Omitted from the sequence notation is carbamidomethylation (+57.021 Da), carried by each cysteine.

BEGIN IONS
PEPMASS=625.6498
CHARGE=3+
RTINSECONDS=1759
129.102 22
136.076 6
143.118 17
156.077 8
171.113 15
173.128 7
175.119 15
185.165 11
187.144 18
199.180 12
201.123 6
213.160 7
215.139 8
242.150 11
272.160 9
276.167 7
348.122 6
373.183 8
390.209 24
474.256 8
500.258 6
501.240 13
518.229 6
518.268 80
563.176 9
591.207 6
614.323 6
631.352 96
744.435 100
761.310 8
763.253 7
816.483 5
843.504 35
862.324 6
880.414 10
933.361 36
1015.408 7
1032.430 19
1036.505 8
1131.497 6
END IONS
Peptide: AVAEM(ox)NEGDVVLLQNTR, probability 0.99
Mods: oxidation on M5 | Bond coverage: 12 of 16 | Residues the ladder does not order: A1-V2, E4-M5, N6-E7, G8-D9
Fragment assignments: 744.435 y6, 631.352 y5, 518.268 y4, 933.361 b9, 843.504 y7, 390.209 y3, 1032.430 b10, 143.118 a2, 175.119 y1, 171.113 b2, 501.240 y4-17, 185.165 int(VL-28), 242.150 b3, 373.183 y3-17, 761.310 b7, 276.167 y2, 1015.408 b10-17, 213.160 int(VL), 500.258 y4-18, 1131.497 b11, 518.229 b5, 348.122 int(AEM(ox)), 614.323 y5-17

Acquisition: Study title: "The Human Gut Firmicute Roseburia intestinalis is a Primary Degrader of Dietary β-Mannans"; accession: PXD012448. Source species: Roseburia intestinalis L1-82. Sample conditions: strain: L1-82; genome: PRJNA30005; medium: YCFA with 0.5% glucose; time: mid-exponential phase. Cleavage enzyme: trypsin. Spectra were recorded on Q Exactive using HCD fragmentation.